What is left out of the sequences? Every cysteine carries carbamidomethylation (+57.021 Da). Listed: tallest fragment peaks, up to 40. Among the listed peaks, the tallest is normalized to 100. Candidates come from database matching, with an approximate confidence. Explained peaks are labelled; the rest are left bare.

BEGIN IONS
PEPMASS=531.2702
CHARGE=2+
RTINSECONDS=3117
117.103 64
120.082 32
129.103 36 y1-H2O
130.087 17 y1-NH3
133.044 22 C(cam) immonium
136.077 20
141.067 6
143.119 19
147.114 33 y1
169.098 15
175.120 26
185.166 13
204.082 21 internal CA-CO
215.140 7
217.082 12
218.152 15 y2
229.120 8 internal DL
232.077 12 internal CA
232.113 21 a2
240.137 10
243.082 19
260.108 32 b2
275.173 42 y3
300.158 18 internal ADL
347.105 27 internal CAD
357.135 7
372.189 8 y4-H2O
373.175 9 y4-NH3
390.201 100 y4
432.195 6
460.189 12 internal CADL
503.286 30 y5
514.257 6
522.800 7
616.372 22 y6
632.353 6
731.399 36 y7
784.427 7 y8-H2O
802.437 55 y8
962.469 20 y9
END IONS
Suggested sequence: VCADLIN[+0.9840]GAK (0.99)
PTMs: deamidation on N7
Precursor error: +3.3 ppm
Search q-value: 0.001
Source protein: Small ribosomal subunit protein uS10 (RpS20, Q5UAM2)
Species: Bombyx mori
Order taken from the database: none

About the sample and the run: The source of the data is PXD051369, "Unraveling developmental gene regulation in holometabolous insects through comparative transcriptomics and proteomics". The sample comes from Bombyx mori. Experimental condition: material: whole animal; time: egg, freshly laid (white); stage: egg. Peptides were generated by digestion with trypsin. Mass spectrometer: Orbitrap Exploris 480. Fragmentation method: HCD.